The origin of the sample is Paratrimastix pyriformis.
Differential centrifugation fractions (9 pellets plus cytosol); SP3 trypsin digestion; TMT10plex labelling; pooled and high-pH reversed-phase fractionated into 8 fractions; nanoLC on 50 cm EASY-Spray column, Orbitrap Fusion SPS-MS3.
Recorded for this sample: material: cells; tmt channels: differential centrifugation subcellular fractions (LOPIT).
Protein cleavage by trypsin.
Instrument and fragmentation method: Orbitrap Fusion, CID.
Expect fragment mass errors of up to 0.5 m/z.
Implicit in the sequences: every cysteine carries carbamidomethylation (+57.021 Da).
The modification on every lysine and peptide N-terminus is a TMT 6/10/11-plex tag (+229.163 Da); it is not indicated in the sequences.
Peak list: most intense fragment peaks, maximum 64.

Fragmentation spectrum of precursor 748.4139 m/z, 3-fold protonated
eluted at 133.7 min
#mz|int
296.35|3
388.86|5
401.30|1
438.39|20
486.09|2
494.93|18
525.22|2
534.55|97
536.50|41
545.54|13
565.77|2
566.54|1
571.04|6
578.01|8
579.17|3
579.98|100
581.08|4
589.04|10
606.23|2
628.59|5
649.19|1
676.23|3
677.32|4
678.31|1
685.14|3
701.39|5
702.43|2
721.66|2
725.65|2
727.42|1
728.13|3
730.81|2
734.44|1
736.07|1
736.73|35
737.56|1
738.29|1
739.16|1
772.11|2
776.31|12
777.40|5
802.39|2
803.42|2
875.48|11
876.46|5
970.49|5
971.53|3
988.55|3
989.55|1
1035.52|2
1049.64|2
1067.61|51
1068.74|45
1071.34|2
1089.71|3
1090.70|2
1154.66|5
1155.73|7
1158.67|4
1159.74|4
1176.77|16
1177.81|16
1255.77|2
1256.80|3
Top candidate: GGFDAVVLTSPPATGQDLLR (almost certain)
PTMs: only the fixed ones; Elemental formula: C97[13C]4H164N25[15N]O31; Error: +1.7 ppm; Share of listed intensity explained: 65%; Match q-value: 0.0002; Residues whose order the peaks leave open: G1-A5, P11-A13, G15-R20
Interpreted peaks: 438.39 -> b7^2+, 494.93 -> b8^2+, 534.55 -> y10^2+, 545.54 -> b9^2+, 578.01 -> y11^2+, 579.98 -> b10-H2O^2+, 589.04 -> b10^2+, 677.32 -> b5, 678.31 -> b5 M+1, 685.14 -> y13^2+, 701.39 -> y6, 702.43 -> y6 M+1, 772.11 -> b14^2+, 776.31 -> b6, 777.40 -> b6 M+1, 802.39 -> y7, 875.48 -> b7, 876.46 -> b7 M+1, 988.55 -> b8, 989.55 -> b8 M+1, 1049.64 -> y10-H2O, 1067.61 -> y10, 1089.71 -> b9, 1090.70 -> b9 M+1, 1154.66 -> y11, 1158.67 -> b10-H2O, 1176.77 -> b10